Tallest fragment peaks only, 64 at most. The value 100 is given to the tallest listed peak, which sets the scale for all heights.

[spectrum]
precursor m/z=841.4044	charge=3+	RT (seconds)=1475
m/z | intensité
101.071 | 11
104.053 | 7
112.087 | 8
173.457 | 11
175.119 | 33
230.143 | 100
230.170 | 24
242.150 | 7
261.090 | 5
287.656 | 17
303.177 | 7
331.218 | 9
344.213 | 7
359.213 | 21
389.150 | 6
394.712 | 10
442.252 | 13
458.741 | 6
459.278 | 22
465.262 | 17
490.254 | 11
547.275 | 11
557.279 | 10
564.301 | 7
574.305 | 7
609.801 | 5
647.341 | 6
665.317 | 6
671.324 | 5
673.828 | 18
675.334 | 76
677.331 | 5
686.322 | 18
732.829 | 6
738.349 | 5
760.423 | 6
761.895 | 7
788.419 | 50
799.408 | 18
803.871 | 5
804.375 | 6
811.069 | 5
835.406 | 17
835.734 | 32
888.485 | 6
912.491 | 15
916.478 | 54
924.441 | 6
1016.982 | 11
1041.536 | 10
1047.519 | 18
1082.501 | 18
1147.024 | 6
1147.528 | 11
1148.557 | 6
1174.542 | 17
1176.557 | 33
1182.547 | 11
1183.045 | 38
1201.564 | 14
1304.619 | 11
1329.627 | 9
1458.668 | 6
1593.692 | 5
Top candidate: [+229.1629]-EMGQLQMEQC[+57.0215]ELLEDQRR
Match confidence: very high
Modifications: a TMT 6/10/11-plex tag on the N-terminus and carbamidomethylation on C10
Calculated monoisotopic mass: 2521.1926 Da
Precursor mass error: -0.5 ppm
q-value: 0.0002
Observed mass: 2521.191 Da
Stretches of unproven order: C10-E11, L12-E14
Ion assignments: 101.071 [Imm-Q], 104.053 [Imm-M], 112.087 [Imm-R-NH3], 175.119 [y1], 230.143 [y3 2+], 230.170 [tag ion], 242.150 [int(QL)], 261.090 [int(ME)], 287.656 [y4 2+], 331.218 [y2], 359.213 [b1], 389.150 [int(QME)], 442.252 [y3-NH3], 459.278 [y3], 465.262 [y7 2+], 490.254 [b2], 547.275 [b3], 557.279 [y4-NH3], 574.305 [y4], 609.801 [y9 2+], 647.341 [a4], 665.317 [y10-NH3 2+], 673.828 [y10 2+], 675.334 [b4], 686.322 [y5-NH3], 738.349 [y11 2+], 760.423 [a5], 788.419 [b5], 799.408 [y6-NH3], 803.871 [y12 2+], 804.375 [y12 2+ isotope], 835.406 [precursor-H2O 3+], 835.734 [precursor-NH3 3+], 888.485 [a6], 912.491 [y7-NH3], 916.478 [b6], 924.441 [y14 2+], 1016.982 [y16 2+], 1041.536 [y8-NH3], 1047.519 [b7], 1082.501 [y17 2+], 1174.542 [b17 2+], 1176.557 [b8], 1201.564 [y9-NH3], 1304.619 [b9], 1329.627 [y10-NH3], 1458.668 [y11-NH3], 1593.692 [b11]

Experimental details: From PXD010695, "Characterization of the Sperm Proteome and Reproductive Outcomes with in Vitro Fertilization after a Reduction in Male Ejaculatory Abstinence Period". The sample originates from Homo sapiens. The sample: material: sperm from semen; clinical group: normal. Protease for the digest: trypsin. For these measurements the instrument was Orbitrap Fusion and fragmentation was done by HCD.